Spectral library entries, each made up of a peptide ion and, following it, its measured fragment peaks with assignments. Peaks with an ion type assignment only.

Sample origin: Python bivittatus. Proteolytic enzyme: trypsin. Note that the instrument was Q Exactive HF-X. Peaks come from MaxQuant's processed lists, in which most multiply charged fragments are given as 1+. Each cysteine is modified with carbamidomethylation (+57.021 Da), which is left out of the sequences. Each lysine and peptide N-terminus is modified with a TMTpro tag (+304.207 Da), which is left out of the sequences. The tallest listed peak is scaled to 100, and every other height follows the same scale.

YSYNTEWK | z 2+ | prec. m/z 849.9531
305.214|24.92 = tag ion, 440.283|18.00 = a1+, 451.320|40.09 = y1+, 468.278|34.09 = b1+, 555.310|16.70 = b2+, 637.400|39.76 = y2+, 690.379|6.35 = a3+, 700.362|3.60 = b3-H2O+, 718.373|11.32 = b3+, 748.431|3.83 = y3-H2O+,
766.443|11.95 = y3+, 832.417|22.65 = b4+, 867.490|14.46 = y4+, 905.468|3.93 = a5+, 933.465|13.10 = b5+, 981.533|13.17 = y5+, 1034.512|6.25 = a6+, 1044.493|8.06 = b6-H2O+, 1062.507|41.76 = b6+, 1144.596|8.68 = y6+,
1220.592|6.22 = a7+, 1231.630|15.54 = y7+, 1248.587|13.33 = b7+, 1698.897|100.00 = precursor+
Certainty: 0.99

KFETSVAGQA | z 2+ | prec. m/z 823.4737
186.087|13.29 = GQ internal, 200.103|14.17 = y2-H2O+, 201.087|18.26 = y2-NH3+, 218.113|6.41 = y2+, 257.124|7.18 = y3-H2O+, 258.109|6.76 = y3-NH3+, 305.214|9.40 = tag ion, 737.517|17.77 = b1+, 884.585|8.12 = b2+, 1013.628|28.12 = b3+,
1114.674|29.10 = b4+, 1173.713|18.74 = a5+, 1183.696|29.05 = b5-H2O+, 1201.707|100.00 = b5+, 1272.779|42.65 = a6+, 1282.765|23.71 = b6-H2O+, 1300.776|59.13 = b6+, 1371.813|63.43 = b7+, 1428.834|35.67 = b8+, 1528.897|9.08 = a9+,
1556.891|19.68 = b9+
Certainty: 0.99

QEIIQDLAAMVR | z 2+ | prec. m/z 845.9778
175.119|12.57 = y1+, 305.214|8.14 = tag ion, 433.273|6.63 = b1+, 562.316|8.57 = b2+, 660.386|28.11 = y6+, 675.400|12.58 = b3+, 788.484|7.05 = b4+, 903.471|4.07 = y8+, 1016.555|5.63 = y9+, 1031.569|13.83 = b6+,
1129.638|5.97 = y10+, 1144.655|4.20 = b7+, 1215.693|3.56 = b8+, 1258.683|8.91 = y11+, 1286.729|3.30 = b9+, 1690.945|100.00 = precursor+
Certainty: 0.99